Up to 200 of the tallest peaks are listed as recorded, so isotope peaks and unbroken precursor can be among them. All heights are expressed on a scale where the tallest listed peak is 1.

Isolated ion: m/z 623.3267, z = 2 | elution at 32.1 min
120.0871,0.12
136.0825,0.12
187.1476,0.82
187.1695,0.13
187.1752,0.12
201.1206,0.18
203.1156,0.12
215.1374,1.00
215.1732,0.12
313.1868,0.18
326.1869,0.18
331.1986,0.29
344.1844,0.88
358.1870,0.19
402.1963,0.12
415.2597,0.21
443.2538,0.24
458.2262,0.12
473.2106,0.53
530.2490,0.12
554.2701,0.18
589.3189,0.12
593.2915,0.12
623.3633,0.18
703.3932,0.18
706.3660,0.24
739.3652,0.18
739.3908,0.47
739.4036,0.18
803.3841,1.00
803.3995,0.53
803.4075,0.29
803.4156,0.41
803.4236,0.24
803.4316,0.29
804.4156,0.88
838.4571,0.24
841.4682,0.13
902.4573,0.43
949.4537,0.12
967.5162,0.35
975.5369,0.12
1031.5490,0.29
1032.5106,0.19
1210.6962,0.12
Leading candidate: TLEVPIM[Oxidation]DPSK - 99%
Mods: oxidation on M7 | Elemental formula: C54H92N12O19S | Precursor mass error: +5.3 ppm | Share of listed intensity explained: 47% | Backbone bonds with an ion: 5 of 10 | Order not fixed by the main ion series: T1-L2, I6-D8, P9-K11
Matched peaks: 187.1476 = a2, 215.1374 = b2, 313.1868 = y3-H2O, 331.1986 = y3, 344.1844 = b3, 402.1963 = y7++, 415.2597 = a4, 443.2538 = b4, 473.2106 = internal PIM[Oxidation]D, 706.3660 = y6, 739.4036 = y7-CH4SO, 803.3995 = y7, 902.4573 = y8, 967.5162 = y9-CH4SO, 1031.5490 = y9

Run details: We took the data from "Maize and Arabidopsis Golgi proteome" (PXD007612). Organisms in this study: Arabidopsis thaliana and Zea mays. The peptides result from digestion with trypsin. MS instrument: TripleTOF 5600.